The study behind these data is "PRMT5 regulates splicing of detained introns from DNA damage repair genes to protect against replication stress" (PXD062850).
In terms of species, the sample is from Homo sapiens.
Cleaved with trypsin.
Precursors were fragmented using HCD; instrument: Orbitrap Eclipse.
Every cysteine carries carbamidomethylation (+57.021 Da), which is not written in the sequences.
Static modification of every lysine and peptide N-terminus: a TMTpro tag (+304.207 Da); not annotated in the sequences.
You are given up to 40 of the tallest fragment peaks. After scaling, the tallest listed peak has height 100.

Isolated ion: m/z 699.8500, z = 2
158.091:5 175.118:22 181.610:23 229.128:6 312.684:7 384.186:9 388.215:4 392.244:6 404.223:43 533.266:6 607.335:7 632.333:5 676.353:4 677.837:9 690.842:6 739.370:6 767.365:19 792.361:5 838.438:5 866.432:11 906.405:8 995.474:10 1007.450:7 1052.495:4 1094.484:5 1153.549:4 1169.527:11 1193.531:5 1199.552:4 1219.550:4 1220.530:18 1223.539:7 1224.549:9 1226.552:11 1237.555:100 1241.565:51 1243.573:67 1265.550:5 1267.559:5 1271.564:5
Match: STNCVEGTAR
Est. probability: 99%
Modified residues: only the fixed ones | Chemical formula: C49[13C]7H96N16[15N]2O21S | Theoretical neutral mass: 1397.6894 Da | Share of listed intensity explained: 34% | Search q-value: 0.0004 | Order taken from the database: none
Ion assignments:
  158.091 y1-NH3+
  175.118 y1+
  229.128 y2-NH3+
  392.244 b1+
  404.223 y4+
  533.266 y5+
  607.335 b3+
  632.333 y6+
  690.842 p-H2O++
  739.370 a4+
  767.365 b4+
  792.361 y7+
  838.438 a5+
  866.432 b5+
  906.405 y8+
  995.474 b6+
  1007.450 y9+
  1052.495 b7+
  1153.549 b8+